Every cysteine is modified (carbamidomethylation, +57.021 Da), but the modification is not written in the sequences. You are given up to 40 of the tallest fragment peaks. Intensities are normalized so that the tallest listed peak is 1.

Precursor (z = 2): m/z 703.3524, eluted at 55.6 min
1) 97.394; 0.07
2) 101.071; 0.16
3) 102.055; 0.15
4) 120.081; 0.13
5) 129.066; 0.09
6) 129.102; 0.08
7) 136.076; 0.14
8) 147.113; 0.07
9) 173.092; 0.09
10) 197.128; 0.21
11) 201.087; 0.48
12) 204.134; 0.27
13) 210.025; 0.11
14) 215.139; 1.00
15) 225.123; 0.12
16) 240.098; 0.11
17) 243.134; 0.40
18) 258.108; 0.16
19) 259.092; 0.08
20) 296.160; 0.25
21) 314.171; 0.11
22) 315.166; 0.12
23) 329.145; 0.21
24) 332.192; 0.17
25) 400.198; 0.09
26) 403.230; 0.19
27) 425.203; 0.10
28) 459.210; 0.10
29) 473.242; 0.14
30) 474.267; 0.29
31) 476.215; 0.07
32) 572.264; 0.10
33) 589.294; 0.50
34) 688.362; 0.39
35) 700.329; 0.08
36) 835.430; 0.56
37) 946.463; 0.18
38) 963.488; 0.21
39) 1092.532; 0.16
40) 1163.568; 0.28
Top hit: EIAEQFVDAAQGK [99%]
PTMs: none
Chemical formula: C61H96N16O22
Calculated mass: 1404.6885 Da
Precursor error: +1.2 ppm
Share of listed intensity explained: 89%
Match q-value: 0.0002
Protein match: D-3-phosphoglycerate dehydrogenase (PLOB_00007230, A0ABN8QJ73)
Position in protein: 301-313
Protein's organism: Porites lobata
Observed mass: 1404.690 Da
Order not fixed by the main ion series: E1-I2
Assigned peaks: 147.113 y1 +K | 204.134 y2 +G | 332.192 y3 +Q | 403.230 y4 +A | 474.267 y5 +A | 589.294 y6 +D | 688.362 y7 +V | 835.430 y8 +F | 963.488 y9 +Q | 1092.532 y10 +E | 1163.568 y11 +A | 243.134 b2 +EI | 314.171 b3 +A | 129.102 y1-H2O | 315.166 y3-NH3 | 572.264 y6-NH3 | 946.463 y9-NH3 | 473.242 y9-H2O++ | 225.123 b2-H2O | 296.160 b3-H2O | 425.203 b4-H2O | 700.329 b6-H2O | 102.055 a1 | 215.139 a2 | 173.092 int. AE-CO | 201.087 int. AE | 240.098 int. EQ-H2O | 258.108 int. EQ | 329.145 int. AEQ | 476.215 int. AEQF | 101.071 immonium Q | 120.081 immonium F

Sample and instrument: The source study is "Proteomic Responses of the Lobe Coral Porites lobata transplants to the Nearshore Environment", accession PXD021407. Sample origin: Porites lobata. Coral host S9 fraction in 6 M urea, centrifuged to remove zooxanthellae; reduced, alkylated, trypsin-digested; nanoLC C18 (5-35% acetonitrile, 90 min) on Q Exactive, top-20 DDA, triplicate injections, QC every 5th injection. Recorded for this sample: material: coral fragment; extract: host S9 post-mitochondrial protein fraction, tryptic digest. The digestion used trypsin. Acquisition details: instrument Q Exactive, fragmentation HCD.